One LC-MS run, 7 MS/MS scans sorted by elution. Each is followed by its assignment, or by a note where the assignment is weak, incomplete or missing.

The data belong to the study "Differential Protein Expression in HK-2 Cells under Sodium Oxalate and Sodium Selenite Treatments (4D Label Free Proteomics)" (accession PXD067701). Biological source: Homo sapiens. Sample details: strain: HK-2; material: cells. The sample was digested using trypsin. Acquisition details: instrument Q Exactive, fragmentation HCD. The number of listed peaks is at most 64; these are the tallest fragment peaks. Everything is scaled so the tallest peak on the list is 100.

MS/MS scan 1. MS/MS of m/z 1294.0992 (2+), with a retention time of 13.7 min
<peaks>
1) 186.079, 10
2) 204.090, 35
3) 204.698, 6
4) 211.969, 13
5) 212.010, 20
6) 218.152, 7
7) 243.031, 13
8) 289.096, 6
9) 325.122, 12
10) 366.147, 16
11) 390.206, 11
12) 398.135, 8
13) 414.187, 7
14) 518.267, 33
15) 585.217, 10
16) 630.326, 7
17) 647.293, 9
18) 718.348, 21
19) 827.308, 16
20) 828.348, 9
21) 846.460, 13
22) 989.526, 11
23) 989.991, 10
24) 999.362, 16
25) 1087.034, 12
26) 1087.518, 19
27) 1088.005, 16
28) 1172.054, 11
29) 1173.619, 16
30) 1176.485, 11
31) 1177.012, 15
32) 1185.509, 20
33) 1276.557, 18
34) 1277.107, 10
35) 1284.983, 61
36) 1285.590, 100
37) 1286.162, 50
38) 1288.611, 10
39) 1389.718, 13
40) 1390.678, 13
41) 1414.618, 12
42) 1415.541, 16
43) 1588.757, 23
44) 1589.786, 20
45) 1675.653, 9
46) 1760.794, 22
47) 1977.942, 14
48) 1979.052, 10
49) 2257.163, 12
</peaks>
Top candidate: EGNNPAEN[Deamidated]GDAKTDQAQKAEGAGDAK
Posterior probability: 0.60
Other contenders: EGN[Deamidated]NPAENGDAKTDQAQKAEGAGDAK [0.20]; EGNN[Deamidated]PAENGDAKTDQAQKAEGAGDAK [0.10]
Protein match: Non-histone chromosomal protein HMG-17 (HMGN2, P05204)
Explained peaks (top candidate):
<peaks>
1) 186.079, 10 <?>
2) 204.090, 35 <?>
3) 204.698, 6 <?>
4) 211.969, 13 <?>
5) 212.010, 20 <?>
6) 218.152, 7 <y2>
7) 243.031, 13 <?>
8) 289.096, 6 <?>
9) 325.122, 12 <?>
10) 366.147, 16 <?>
11) 390.206, 11 <y4>
12) 398.135, 8 <b4-17>
13) 414.187, 7 <?>
14) 518.267, 33 <y6>
15) 585.217, 10 <internal PAEN[Deamidated]GD>
16) 630.326, 7 <?>
17) 647.293, 9 <y7>
18) 718.348, 21 <y8>
19) 827.308, 16 <b8>
20) 828.348, 9 <?>
21) 846.460, 13 <?>
22) 989.526, 11 <?>
23) 989.991, 10 <?>
24) 999.362, 16 <b10>
25) 1087.034, 12 <?>
26) 1087.518, 19 <?>
27) 1088.005, 16 <?>
28) 1172.054, 11 <?>
29) 1173.619, 16 <?>
30) 1176.485, 11 <b24-18^2>
31) 1177.012, 15 <b24-17^2>
32) 1185.509, 20 <b24^2>
33) 1276.557, 18 <?>
34) 1277.107, 10 <?>
35) 1284.983, 61 <?>
36) 1285.590, 100 <parent-17^2>
37) 1286.162, 50 <?>
38) 1288.611, 10 <y13>
39) 1389.718, 13 <?>
40) 1390.678, 13 <?>
41) 1414.618, 12 <?>
42) 1415.541, 16 <?>
43) 1588.757, 23 <?>
44) 1589.786, 20 <?>
45) 1675.653, 9 <?>
46) 1760.794, 22 <?>
47) 1977.942, 14 <?>
48) 1979.052, 10 <?>
49) 2257.163, 12 <?>
</peaks>

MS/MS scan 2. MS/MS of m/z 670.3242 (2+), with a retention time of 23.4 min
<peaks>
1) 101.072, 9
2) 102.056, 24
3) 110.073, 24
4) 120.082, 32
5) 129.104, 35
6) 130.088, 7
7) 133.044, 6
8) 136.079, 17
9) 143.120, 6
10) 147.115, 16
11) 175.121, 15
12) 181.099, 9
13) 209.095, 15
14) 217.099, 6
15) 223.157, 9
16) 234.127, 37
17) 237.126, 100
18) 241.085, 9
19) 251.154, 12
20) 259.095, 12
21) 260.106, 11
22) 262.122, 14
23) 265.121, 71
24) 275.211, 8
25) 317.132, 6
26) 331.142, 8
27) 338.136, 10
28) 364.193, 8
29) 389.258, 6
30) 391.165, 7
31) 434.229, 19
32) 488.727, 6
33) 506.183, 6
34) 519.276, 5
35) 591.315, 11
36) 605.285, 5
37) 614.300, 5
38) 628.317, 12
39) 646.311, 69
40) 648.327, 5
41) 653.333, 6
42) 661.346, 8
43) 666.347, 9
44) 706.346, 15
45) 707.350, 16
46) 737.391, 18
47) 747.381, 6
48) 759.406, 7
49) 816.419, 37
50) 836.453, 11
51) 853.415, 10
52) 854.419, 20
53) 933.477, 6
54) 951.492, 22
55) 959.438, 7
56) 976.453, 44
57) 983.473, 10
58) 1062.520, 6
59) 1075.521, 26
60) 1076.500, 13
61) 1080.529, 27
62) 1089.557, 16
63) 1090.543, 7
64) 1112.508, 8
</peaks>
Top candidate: TYVC[Carbamidomethyl]GLPDGTEK
Posterior probability: 0.99
Other contenders: -
Error: +15.9 ppm
Intensity explained: 47%
Protein match: Hexokinase HKDC1 (HKDC1, Q2TB90)
Explained peaks:
<peaks>
1) 101.072, 9 <?>
2) 102.056, 24 <immonium E>
3) 110.073, 24 <?>
4) 120.082, 32 <?>
5) 129.104, 35 <y1-18>
6) 130.088, 7 <y1-17>
7) 133.044, 6 <immonium C(cam)>
8) 136.079, 17 <immonium Y>
9) 143.120, 6 <?>
10) 147.115, 16 <y1>
11) 175.121, 15 <?>
12) 181.099, 9 <?>
13) 209.095, 15 <?>
14) 217.099, 6 <?>
15) 223.157, 9 <?>
16) 234.127, 37 <?>
17) 237.126, 100 <a2>
18) 241.085, 9 <?>
19) 251.154, 12 <?>
20) 259.095, 12 <?>
21) 260.106, 11 <?>
22) 262.122, 14 <?>
23) 265.121, 71 <b2>
24) 275.211, 8 <?>
25) 317.132, 6 <internal VC[Carbamidomethyl]G>
26) 331.142, 8 <?>
27) 338.136, 10 <?>
28) 364.193, 8 <b3>
29) 389.258, 6 <?>
30) 391.165, 7 <?>
31) 434.229, 19 <y4>
32) 488.727, 6 <y9^2>
33) 506.183, 6 <?>
34) 519.276, 5 <?>
35) 591.315, 11 <?>
36) 605.285, 5 <?>
37) 614.300, 5 <?>
38) 628.317, 12 <?>
39) 646.311, 69 <y6>
40) 648.327, 5 <?>
41) 653.333, 6 <?>
42) 661.346, 8 <?>
43) 666.347, 9 <?>
44) 706.346, 15 <?>
45) 707.350, 16 <?>
46) 737.391, 18 <?>
47) 747.381, 6 <?>
48) 759.406, 7 <?>
49) 816.419, 37 <y8>
50) 836.453, 11 <?>
51) 853.415, 10 <?>
52) 854.419, 20 <?>
53) 933.477, 6 <?>
54) 951.492, 22 <?>
55) 959.438, 7 <?>
56) 976.453, 44 <y9>
57) 983.473, 10 <?>
58) 1062.520, 6 <?>
59) 1075.521, 26 <y10>
60) 1076.500, 13 <?>
61) 1080.529, 27 <?>
62) 1089.557, 16 <?>
63) 1090.543, 7 <?>
64) 1112.508, 8 <?>
</peaks>

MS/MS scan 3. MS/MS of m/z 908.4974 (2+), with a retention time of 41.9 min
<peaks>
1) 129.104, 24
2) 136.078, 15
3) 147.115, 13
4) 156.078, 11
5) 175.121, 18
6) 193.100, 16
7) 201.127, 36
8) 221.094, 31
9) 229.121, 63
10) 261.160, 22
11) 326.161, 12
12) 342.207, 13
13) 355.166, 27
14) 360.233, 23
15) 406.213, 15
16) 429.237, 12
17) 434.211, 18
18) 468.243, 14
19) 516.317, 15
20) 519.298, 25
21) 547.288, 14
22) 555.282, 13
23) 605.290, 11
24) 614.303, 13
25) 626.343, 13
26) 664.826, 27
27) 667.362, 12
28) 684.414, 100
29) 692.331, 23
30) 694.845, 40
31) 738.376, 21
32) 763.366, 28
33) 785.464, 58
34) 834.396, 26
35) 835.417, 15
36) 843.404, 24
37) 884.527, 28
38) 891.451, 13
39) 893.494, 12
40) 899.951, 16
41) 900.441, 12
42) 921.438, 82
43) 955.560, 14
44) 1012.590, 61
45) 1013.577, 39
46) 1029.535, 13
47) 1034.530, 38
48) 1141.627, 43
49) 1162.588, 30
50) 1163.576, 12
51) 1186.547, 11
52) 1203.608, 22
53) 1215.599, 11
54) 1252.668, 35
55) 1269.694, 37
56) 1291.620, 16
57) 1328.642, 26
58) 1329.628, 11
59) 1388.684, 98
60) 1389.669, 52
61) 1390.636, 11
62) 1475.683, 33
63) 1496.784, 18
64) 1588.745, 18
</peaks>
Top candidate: GYVGGIQEGAVTPAGVVNK
Posterior probability: 0.99
Other contenders: -
Error: +15.2 ppm
Intensity explained: 39%
Protein match: 7-dehydrocholesterol reductase (DHCR7, Q9UBM7)
Explained peaks:
<peaks>
1) 129.104, 24 <y1-18>
2) 136.078, 15 <immonium Y>
3) 147.115, 13 <y1>
4) 156.078, 11 <?>
5) 175.121, 18 <?>
6) 193.100, 16 <a2>
7) 201.127, 36 <?>
8) 221.094, 31 <b2>
9) 229.121, 63 <?>
10) 261.160, 22 <y2>
11) 326.161, 12 <?>
12) 342.207, 13 <?>
13) 355.166, 27 <?>
14) 360.233, 23 <y3>
15) 406.213, 15 <a5>
16) 429.237, 12 <?>
17) 434.211, 18 <b5>
18) 468.243, 14 <?>
19) 516.317, 15 <y5>
20) 519.298, 25 <a6>
21) 547.288, 14 <b6>
22) 555.282, 13 <?>
23) 605.290, 11 <?>
24) 614.303, 13 <?>
25) 626.343, 13 <y13-18^2>
26) 664.826, 27 <?>
27) 667.362, 12 <?>
28) 684.414, 100 <y7>
29) 692.331, 23 <?>
30) 694.845, 40 <?>
31) 738.376, 21 <?>
32) 763.366, 28 <?>
33) 785.464, 58 <y8>
34) 834.396, 26 <?>
35) 835.417, 15 <?>
36) 843.404, 24 <b9-18>
37) 884.527, 28 <y9>
38) 891.451, 13 <?>
39) 893.494, 12 <?>
40) 899.951, 16 <?>
41) 900.441, 12 <?>
42) 921.438, 82 <?>
43) 955.560, 14 <y10>
44) 1012.590, 61 <y11>
45) 1013.577, 39 <?>
46) 1029.535, 13 <?>
47) 1034.530, 38 <?>
48) 1141.627, 43 <y12>
49) 1162.588, 30 <?>
50) 1163.576, 12 <?>
51) 1186.547, 11 <?>
52) 1203.608, 22 <?>
53) 1215.599, 11 <?>
54) 1252.668, 35 <y13-17>
55) 1269.694, 37 <y13>
56) 1291.620, 16 <?>
57) 1328.642, 26 <?>
58) 1329.628, 11 <?>
59) 1388.684, 98 <?>
60) 1389.669, 52 <?>
61) 1390.636, 11 <?>
62) 1475.683, 33 <?>
63) 1496.784, 18 <y16>
64) 1588.745, 18 <?>
</peaks>

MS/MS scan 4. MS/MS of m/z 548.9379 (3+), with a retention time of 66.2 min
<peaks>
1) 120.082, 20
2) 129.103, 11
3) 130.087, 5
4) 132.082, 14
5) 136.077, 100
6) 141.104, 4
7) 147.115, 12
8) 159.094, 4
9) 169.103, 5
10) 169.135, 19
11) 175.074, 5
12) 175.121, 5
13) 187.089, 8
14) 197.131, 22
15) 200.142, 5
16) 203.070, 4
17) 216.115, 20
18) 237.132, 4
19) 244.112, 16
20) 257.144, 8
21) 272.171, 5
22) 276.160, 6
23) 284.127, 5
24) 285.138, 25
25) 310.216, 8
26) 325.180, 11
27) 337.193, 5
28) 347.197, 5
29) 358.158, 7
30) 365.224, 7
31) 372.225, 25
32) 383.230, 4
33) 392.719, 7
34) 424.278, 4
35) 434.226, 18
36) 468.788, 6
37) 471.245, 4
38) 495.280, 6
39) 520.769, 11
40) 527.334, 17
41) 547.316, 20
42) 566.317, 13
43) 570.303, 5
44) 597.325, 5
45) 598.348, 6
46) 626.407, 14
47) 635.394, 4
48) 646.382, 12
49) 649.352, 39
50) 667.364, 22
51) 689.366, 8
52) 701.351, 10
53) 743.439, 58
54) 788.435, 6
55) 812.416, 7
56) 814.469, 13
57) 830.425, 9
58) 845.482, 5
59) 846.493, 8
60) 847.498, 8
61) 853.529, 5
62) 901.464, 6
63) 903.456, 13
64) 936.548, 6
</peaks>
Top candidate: GWFDVHDVGELNTR
Posterior probability: 0.95
Other contenders: -
Error: +13.8 ppm
Intensity explained: 15%
Protein match: ATP-dependent translocase ABCB1 (ABCB1, P08183)
Explained peaks:
<peaks>
1) 120.082, 20 <immonium F>
2) 129.103, 11 <?>
3) 130.087, 5 <?>
4) 132.082, 14 <?>
5) 136.077, 100 <?>
6) 141.104, 4 <?>
7) 147.115, 12 <?>
8) 159.094, 4 <immonium W>
9) 169.103, 5 <?>
10) 169.135, 19 <?>
11) 175.074, 5 <?>
12) 175.121, 5 <y1>
13) 187.089, 8 <?>
14) 197.131, 22 <?>
15) 200.142, 5 <?>
16) 203.070, 4 <?>
17) 216.115, 20 <a2>
18) 237.132, 4 <?>
19) 244.112, 16 <b2>
20) 257.144, 8 <?>
21) 272.171, 5 <?>
22) 276.160, 6 <?>
23) 284.127, 5 <?>
24) 285.138, 25 <?>
25) 310.216, 8 <?>
26) 325.180, 11 <?>
27) 337.193, 5 <?>
28) 347.197, 5 <?>
29) 358.158, 7 <?>
30) 365.224, 7 <?>
31) 372.225, 25 <?>
32) 383.230, 4 <?>
33) 392.719, 7 <?>
34) 424.278, 4 <?>
35) 434.226, 18 <?>
36) 468.788, 6 <?>
37) 471.245, 4 <?>
38) 495.280, 6 <?>
39) 520.769, 11 <y9^2>
40) 527.334, 17 <?>
41) 547.316, 20 <?>
42) 566.317, 13 <?>
43) 570.303, 5 <y10^2>
44) 597.325, 5 <?>
45) 598.348, 6 <?>
46) 626.407, 14 <?>
47) 635.394, 4 <?>
48) 646.382, 12 <?>
49) 649.352, 39 <?>
50) 667.364, 22 <?>
51) 689.366, 8 <y6>
52) 701.351, 10 <y12^2>
53) 743.439, 58 <?>
54) 788.435, 6 <y7>
55) 812.416, 7 <?>
56) 814.469, 13 <?>
57) 830.425, 9 <?>
58) 845.482, 5 <?>
59) 846.493, 8 <?>
60) 847.498, 8 <?>
61) 853.529, 5 <?>
62) 901.464, 6 <?>
63) 903.456, 13 <y8>
64) 936.548, 6 <?>
</peaks>

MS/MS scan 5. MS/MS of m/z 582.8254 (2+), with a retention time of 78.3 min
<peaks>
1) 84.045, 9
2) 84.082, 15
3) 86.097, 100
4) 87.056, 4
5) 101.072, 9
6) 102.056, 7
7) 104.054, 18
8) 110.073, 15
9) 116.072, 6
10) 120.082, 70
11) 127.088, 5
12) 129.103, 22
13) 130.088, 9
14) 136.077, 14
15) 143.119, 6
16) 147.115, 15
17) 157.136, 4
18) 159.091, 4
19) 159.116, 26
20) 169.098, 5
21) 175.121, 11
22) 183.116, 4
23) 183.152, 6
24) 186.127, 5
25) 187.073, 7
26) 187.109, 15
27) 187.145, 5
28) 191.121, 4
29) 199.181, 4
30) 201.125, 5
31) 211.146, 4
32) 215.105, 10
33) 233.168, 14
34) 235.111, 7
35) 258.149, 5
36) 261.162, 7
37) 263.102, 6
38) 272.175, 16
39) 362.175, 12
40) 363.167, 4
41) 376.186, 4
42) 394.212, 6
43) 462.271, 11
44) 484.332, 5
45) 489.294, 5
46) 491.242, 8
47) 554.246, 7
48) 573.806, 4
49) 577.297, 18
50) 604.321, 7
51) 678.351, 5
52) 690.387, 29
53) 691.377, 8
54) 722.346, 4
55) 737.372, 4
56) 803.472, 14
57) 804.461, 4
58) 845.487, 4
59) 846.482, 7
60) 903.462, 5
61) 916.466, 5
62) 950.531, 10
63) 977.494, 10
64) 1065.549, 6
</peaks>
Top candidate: VDFLLDSSLR
Posterior probability: 0.99
Other contenders: -
Error: +15.1 ppm
Intensity explained: 48%
Protein match: Mitochondrial fission process protein 1 (MTFP1, Q9UDX5)
Explained peaks:
<peaks>
1) 84.045, 9 <?>
2) 84.082, 15 <?>
3) 86.097, 100 <immonium L/I>
4) 87.056, 4 <?>
5) 101.072, 9 <?>
6) 102.056, 7 <?>
7) 104.054, 18 <?>
8) 110.073, 15 <?>
9) 116.072, 6 <?>
10) 120.082, 70 <immonium F>
11) 127.088, 5 <?>
12) 129.103, 22 <?>
13) 130.088, 9 <?>
14) 136.077, 14 <?>
15) 143.119, 6 <?>
16) 147.115, 15 <?>
17) 157.136, 4 <?>
18) 159.091, 4 <?>
19) 159.116, 26 <?>
20) 169.098, 5 <?>
21) 175.121, 11 <y1>
22) 183.116, 4 <internal SL-18>
23) 183.152, 6 <?>
24) 186.127, 5 <?>
25) 187.073, 7 <?>
26) 187.109, 15 <a2>
27) 187.145, 5 <?>
28) 191.121, 4 <?>
29) 199.181, 4 <?>
30) 201.125, 5 <internal SL>
31) 211.146, 4 <?>
32) 215.105, 10 <b2>
33) 233.168, 14 <internal FL-28>
34) 235.111, 7 <?>
35) 258.149, 5 <?>
36) 261.162, 7 <internal FL>
37) 263.102, 6 <?>
38) 272.175, 16 <?>
39) 362.175, 12 <b3>
40) 363.167, 4 <?>
41) 376.186, 4 <?>
42) 394.212, 6 <?>
43) 462.271, 11 <y4>
44) 484.332, 5 <?>
45) 489.294, 5 <?>
46) 491.242, 8 <?>
47) 554.246, 7 <?>
48) 573.806, 4 <parent-18^2>
49) 577.297, 18 <y5>
50) 604.321, 7 <?>
51) 678.351, 5 <?>
52) 690.387, 29 <y6>
53) 691.377, 8 <?>
54) 722.346, 4 <?>
55) 737.372, 4 <?>
56) 803.472, 14 <y7>
57) 804.461, 4 <?>
58) 845.487, 4 <?>
59) 846.482, 7 <?>
60) 903.462, 5 <?>
61) 916.466, 5 <?>
62) 950.531, 10 <y8>
63) 977.494, 10 <?>
64) 1065.549, 6 <y9>
</peaks>

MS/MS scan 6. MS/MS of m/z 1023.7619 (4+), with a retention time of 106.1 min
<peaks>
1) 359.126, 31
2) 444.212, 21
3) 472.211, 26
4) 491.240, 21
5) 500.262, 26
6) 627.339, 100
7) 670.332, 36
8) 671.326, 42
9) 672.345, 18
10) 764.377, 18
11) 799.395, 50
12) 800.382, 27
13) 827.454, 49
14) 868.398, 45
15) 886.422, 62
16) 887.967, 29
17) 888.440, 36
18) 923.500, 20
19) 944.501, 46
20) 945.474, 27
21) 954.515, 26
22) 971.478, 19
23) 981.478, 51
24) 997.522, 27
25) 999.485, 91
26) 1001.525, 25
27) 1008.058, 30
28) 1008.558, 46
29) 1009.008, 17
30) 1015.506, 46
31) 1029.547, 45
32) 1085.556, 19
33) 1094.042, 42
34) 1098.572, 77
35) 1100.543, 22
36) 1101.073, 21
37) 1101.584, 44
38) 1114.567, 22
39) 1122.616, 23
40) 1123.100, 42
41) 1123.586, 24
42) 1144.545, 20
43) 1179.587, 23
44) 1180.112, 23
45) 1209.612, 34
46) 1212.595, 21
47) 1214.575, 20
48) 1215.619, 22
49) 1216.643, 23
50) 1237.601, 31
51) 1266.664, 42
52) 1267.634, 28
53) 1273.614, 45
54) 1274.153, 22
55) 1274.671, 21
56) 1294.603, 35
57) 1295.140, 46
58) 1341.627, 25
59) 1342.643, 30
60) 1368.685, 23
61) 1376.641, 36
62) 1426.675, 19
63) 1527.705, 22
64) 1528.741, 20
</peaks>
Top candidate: not identified

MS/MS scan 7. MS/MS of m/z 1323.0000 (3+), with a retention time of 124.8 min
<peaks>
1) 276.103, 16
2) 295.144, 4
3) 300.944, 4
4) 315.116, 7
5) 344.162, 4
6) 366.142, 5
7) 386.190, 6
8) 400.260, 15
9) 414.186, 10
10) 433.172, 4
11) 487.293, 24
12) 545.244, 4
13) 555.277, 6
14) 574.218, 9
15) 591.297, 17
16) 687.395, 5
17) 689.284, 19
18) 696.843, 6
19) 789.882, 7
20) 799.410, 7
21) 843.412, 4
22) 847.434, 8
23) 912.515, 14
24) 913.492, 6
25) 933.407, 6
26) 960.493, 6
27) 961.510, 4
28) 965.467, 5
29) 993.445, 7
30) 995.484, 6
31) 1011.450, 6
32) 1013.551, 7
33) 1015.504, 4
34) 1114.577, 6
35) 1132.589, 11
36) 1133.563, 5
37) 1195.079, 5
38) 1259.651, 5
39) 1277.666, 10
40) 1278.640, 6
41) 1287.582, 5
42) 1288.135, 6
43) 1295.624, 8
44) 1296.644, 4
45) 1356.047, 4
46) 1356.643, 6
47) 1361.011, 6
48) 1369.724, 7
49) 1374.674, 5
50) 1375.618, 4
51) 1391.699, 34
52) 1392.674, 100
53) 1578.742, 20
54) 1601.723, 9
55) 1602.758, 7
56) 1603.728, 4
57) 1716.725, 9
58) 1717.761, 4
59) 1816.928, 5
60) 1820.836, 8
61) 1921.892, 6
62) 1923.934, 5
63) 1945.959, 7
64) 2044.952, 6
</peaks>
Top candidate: VFSVGTHAITTYNPNTLEVTNQWPYGDIC[Carbamidomethyl]SISPVGK with an M+1 precursor
Posterior probability: 0.45
Other contenders: VFSVGTHAITTYNPNTLEVTN[Deamidated]QWPYGDIC[Carbamidomethyl]SISPVGK [0.20]; VFSVGTHAITTYNPN[Deamidated]TLEVTNQWPYGDIC[Carbamidomethyl]SISPVGK [0.10]; VFSVGTHAITTYNPNTLEVTNQ[Deamidated]WPYGDIC[Carbamidomethyl]SISPVGK [0.05]
Protein match: DnaJ homolog subfamily C member 13 (DNAJC13, O75165)
Explained peaks (top candidate):
<peaks>
1) 276.103, 16 <?>
2) 295.144, 4 <?>
3) 300.944, 4 <?>
4) 315.116, 7 <?>
5) 344.162, 4 <?>
6) 366.142, 5 <?>
7) 386.190, 6 <?>
8) 400.260, 15 <y4>
9) 414.186, 10 <?>
10) 433.172, 4 <internal PYGD>
11) 487.293, 24 <y5>
12) 545.244, 4 <?>
13) 555.277, 6 <internal PNTLE>
14) 574.218, 9 <?>
15) 591.297, 17 <?>
16) 687.395, 5 <y7>
17) 689.284, 19 <?>
18) 696.843, 6 <y13^2>
19) 789.882, 7 <y14^2>
20) 799.410, 7 <b8>
21) 843.412, 4 <b16-18^2>
22) 847.434, 8 <y8>
23) 912.515, 14 <?>
24) 913.492, 6 <?>
25) 933.407, 6 <?>
26) 960.493, 6 <?>
27) 961.510, 4 <?>
28) 965.467, 5 <?>
29) 993.445, 7 <?>
30) 995.484, 6 <?>
31) 1011.450, 6 <?>
32) 1013.551, 7 <b10>
33) 1015.504, 4 <?>
34) 1114.577, 6 <b11>
35) 1132.589, 11 <y11>
36) 1133.563, 5 <?>
37) 1195.079, 5 <?>
38) 1259.651, 5 <b12-18>
39) 1277.666, 10 <b12>
40) 1278.640, 6 <b23-18^2>
41) 1287.582, 5 <?>
42) 1288.135, 6 <y23^2>
43) 1295.624, 8 <y12>
44) 1296.644, 4 <?>
45) 1356.047, 4 <?>
46) 1356.643, 6 <?>
47) 1361.011, 6 <?>
48) 1369.724, 7 <?>
49) 1374.674, 5 <b13-17>
50) 1375.618, 4 <?>
51) 1391.699, 34 <b13>
52) 1392.674, 100 <y13>
53) 1578.742, 20 <y14>
54) 1601.723, 9 <?>
55) 1602.758, 7 <?>
56) 1603.728, 4 <?>
57) 1716.725, 9 <?>
58) 1717.761, 4 <?>
59) 1816.928, 5 <b17>
60) 1820.836, 8 <y16>
61) 1921.892, 6 <y17>
62) 1923.934, 5 <?>
63) 1945.959, 7 <b18>
64) 2044.952, 6 <?>
</peaks>